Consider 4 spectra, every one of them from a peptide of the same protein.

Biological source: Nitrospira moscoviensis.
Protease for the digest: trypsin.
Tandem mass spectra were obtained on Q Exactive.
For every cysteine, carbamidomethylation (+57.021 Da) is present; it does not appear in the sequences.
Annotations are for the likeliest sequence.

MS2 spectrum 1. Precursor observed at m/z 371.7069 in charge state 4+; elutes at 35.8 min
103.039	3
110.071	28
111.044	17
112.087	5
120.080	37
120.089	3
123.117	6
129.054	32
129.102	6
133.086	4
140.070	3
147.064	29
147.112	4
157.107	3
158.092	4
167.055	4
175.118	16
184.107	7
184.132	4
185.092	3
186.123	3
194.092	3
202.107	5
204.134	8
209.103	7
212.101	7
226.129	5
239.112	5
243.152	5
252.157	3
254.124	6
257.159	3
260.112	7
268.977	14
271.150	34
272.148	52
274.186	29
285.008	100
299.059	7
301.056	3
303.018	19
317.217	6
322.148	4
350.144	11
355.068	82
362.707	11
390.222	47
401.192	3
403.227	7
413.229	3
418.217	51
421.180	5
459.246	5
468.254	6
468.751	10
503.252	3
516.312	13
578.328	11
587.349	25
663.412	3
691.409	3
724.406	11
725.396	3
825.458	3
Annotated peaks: 175.12 = y_1 +R, 274.19 = y_2 +V, 403.23 = y_3 +E, 516.31 = y_4 +L, 587.35 = y_5 +A, 724.41 = y_6 +H, 362.71 = y_6^2+, 825.46 = y_7 +T, 413.23 = y_7^2+, 271.15 = b_2 +RN, 418.22 = b_3 +F, 157.11 = y_1-H2O, 158.09 = y_1-NH3, 257.16 = y_2-NH3, 468.25 = y_8-H2O^2+, 468.75 = y_8-NH3^2+, 254.12 = b_2-NH3, 401.19 = b_3-NH3, 243.15 = a_2, 390.22 = a_3, 209.10 = HA internal, 239.11 = TH internal, 110.07 = imm. H, 112.09 = imm. R-NH3, 120.08 = imm. F
Assignment: RNFIQTHALEVR [99%]

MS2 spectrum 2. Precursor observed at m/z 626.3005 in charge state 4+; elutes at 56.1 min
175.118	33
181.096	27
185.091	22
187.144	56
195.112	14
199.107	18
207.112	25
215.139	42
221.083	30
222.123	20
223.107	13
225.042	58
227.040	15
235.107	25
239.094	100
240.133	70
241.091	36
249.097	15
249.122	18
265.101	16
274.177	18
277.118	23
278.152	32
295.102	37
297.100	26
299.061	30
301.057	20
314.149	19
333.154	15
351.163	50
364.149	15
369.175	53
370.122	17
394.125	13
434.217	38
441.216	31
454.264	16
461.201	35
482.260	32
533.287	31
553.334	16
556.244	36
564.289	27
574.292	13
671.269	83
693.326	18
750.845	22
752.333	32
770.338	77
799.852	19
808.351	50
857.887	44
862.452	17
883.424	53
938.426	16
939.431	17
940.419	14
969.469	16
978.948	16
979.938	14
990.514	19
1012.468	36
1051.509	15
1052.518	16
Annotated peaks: 175.12 = y_1 +R, 434.22 = y_3 +VC, 533.29 = y_4 +V, 862.45 = y_7 +SNK, 990.51 = y_8 +Q, 564.29 = y_9^2+ +H, 693.33 = y_11^2+ +EE, 750.85 = y_12^2+ +D, 808.35 = y_13^2+ +D, 857.89 = y_14^2+ +V, 978.95 = y_16^2+ +EI, 215.14 = b_2 +LT, 799.85 = y_13-NH3^2+, 187.14 = a_2, 364.15 = SFE internal, 461.20 = PSFE internal
Assignment: LTPSFEIVDDEEHQSNKVVCR [99%]

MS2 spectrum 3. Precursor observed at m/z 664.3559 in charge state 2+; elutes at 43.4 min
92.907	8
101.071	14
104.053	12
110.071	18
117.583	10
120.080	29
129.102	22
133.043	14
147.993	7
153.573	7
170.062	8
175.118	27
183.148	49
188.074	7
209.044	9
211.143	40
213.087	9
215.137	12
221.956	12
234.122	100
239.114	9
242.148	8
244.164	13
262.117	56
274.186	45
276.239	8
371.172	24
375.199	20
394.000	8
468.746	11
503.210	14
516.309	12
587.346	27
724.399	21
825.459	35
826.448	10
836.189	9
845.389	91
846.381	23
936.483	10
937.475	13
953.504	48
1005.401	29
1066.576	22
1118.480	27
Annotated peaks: 175.12 = y_1 +R, 274.19 = y_2 +V, 516.31 = y_4 +LE, 587.35 = y_5 +A, 724.40 = y_6 +H, 825.46 = y_7 +T, 953.50 = y_8 +Q, 1066.58 = y_9 +I, 262.12 = b_2 +NF, 375.20 = b_3 +I, 936.48 = y_8-NH3, 468.75 = y_8-NH3^2+, 234.12 = a_2, 239.11 = TH internal, 242.15 = IQ internal, 101.07 = imm. Q, 110.07 = imm. H, 120.08 = imm. F
Assignment: NFIQTHALEVR [99%]

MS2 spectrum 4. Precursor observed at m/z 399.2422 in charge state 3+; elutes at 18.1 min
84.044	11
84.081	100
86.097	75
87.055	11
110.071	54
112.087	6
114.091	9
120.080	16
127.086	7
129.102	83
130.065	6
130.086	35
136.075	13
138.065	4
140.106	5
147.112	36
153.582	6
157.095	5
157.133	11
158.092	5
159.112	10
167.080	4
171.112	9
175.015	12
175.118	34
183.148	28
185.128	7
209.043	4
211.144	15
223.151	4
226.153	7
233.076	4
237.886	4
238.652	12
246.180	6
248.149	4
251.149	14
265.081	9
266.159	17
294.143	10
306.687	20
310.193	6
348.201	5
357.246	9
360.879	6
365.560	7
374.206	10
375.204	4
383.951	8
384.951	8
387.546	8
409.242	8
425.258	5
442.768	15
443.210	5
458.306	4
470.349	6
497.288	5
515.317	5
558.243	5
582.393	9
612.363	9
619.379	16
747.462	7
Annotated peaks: 147.11 = y_1 +K, 246.18 = y_2 +V, 409.24 = y_3 +Y, 619.38 = y_5 +PI, 310.19 = y_5^2+, 747.46 = y_6 +K, 442.77 = y_7^2+ +H, 365.56 = y_9^3+ +PL, 129.10 = y_1-H2O, 130.09 = y_1-NH3, 171.11 = a_2, 348.20 = PLH internal, 374.21 = PIY internal, 84.08 = imm. K-NH3, 86.10 = imm. L/I, 110.07 = imm. H, 136.08 = imm. Y
Assignment: TPLHKPIYVK [99%]

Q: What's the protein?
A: DNA gyrase subunit B (gyrB, A0A0K2G792).

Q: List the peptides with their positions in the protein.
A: TPLHKPIYVK (244-253), LTPSFEIVDDEEHQSNKVVCR (663-683), RNFIQTHALEVR (807-818), NFIQTHALEVR (808-818).

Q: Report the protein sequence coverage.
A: The protein has 822 residues and they cover 43 of them (5%).